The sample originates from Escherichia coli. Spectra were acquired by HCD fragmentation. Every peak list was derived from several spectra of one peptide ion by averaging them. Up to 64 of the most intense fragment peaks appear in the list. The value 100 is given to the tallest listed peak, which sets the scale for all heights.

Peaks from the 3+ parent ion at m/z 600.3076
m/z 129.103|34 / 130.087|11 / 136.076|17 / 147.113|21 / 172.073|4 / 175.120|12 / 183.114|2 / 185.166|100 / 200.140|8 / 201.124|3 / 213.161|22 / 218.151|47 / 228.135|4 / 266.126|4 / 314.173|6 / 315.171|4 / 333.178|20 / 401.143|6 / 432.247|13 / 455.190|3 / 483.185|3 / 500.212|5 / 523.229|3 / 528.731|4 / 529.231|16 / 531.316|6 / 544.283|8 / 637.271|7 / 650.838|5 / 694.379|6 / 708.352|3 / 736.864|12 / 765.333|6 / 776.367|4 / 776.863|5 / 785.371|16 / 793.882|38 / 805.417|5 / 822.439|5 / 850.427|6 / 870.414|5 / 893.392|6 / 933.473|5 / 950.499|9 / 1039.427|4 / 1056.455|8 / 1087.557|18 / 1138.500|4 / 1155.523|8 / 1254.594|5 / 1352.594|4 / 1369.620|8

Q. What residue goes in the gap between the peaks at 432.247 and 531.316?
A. The separation is 99.069, consistent with valine (V) at residue mass 99.068.

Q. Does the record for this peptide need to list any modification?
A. Negative.

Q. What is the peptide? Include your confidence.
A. VINGDNVHQQYVVDAK 99%

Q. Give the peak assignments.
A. 129.103 [y(1)-H2O], 130.087 [y(1)-NH3], 136.076 [Imm-Y], 147.113 [y(1)], 172.073 [internal NG], 185.166 [a(2)], 200.140 [y(2)-H2O], 201.124 [y(2)-NH3], 213.161 [b(2)], 218.151 [y(2)], 228.135 [internal IN], 266.126 [internal HQ], 314.173 [internal VVD], 315.171 [y(3)-H2O], 333.178 [y(3)], 401.143 [internal NGDN], 432.247 [y(4)], 531.316 [y(5)], 544.283 [y(9) 2+], 650.838 [y(11) 2+], 694.379 [y(6)], 708.352 [y(12) 2+], 736.864 [y(13) 2+], 785.371 [y(14)-NH3 2+], 793.882 [y(14) 2+], 805.417 [y(7)-NH3], 822.439 [y(7)], 850.427 [y(15) 2+], 933.473 [y(8)-NH3], 950.499 [y(8)], 1087.557 [y(9)]

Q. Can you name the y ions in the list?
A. y1, y2, y3, y4, y5, y6, y7, y8, y9, y11, y12, y13, y14 and y15.

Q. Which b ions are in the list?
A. b2.